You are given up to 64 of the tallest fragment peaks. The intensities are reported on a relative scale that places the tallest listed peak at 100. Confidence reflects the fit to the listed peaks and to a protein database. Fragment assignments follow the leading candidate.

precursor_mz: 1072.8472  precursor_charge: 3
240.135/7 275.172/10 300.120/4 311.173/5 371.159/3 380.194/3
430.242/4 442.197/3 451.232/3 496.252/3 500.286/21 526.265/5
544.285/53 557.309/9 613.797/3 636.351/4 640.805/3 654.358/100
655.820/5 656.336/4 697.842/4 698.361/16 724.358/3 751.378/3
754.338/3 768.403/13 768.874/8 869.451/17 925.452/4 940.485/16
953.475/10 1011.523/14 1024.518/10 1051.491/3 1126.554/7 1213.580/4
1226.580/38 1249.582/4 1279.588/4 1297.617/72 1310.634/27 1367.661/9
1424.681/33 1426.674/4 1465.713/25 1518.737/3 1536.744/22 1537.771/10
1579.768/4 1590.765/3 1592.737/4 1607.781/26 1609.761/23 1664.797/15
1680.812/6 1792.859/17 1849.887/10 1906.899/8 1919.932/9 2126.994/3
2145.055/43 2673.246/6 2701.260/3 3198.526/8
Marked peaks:
APA internal 240.135
y3 275.172
PSD internal 300.120
APAA internal 311.173
SDAP internal 371.159
PGPGA internal 380.194
b4 430.242
PSDAA internal 442.197
PGPGAA internal 451.232
PAAAGQ internal 496.252
y6 500.286
b5 544.285
y7 557.309
b13(2+) 613.797
b14-NH3(2+) 640.805
y8 654.358
y15(2+) 655.820
b15(2+) 697.842
b7 698.361
b16-H2O(2+) 724.358
y9-NH3 751.378
y9 768.403
b17(2+) 768.874
y10 869.451
b21(2+) 925.452
y11 940.485
b10 953.475
y12 1011.523
b11 1024.518
y13 1126.554
y14 1213.580
b13 1226.580
b14 1297.617
y15 1310.634
y16 1367.661
y17 1424.681
b16 1465.713
b17-H2O 1518.737
b17 1536.744
b18-NH3 1590.765
y19-NH3 1592.737
b18 1607.781
y19 1609.761
b19 1664.797
y20 1680.812
b20 1792.859
b21 1849.887
b22 1906.899
y23 1919.932
y32 2673.246
Rank 1: RTTANPGPGTASDAPAAAGQGGPSDAATNPGPGAAGK (99%)
PTMs: none
Elemental formula: C131H210N44O51
Theoretical neutral mass: 3215.5192 Da
Error: +0.2 ppm
Bond coverage: 25 of 36
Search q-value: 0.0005
Protein match: Molybdopterin adenylyltransferase (mog, A0ABY3Z554)
Protein's organism: Streptomyces rimosus
Measured neutral mass: 3215.520 Da
Order not fixed by the main ion series: R1-A4, P6-G7, P8-T10, S12-D13, P32-A34, A35-K37

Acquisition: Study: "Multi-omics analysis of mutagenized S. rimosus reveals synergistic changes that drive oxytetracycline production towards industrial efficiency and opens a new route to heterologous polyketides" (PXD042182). Sample origin: Streptomyces rimosus subsp. rimosus. Recorded for this sample: material: cells. Protease used: trypsin. Run on Q Exactive HF. The software merged each recognised isotope cluster into one peak at charge 1.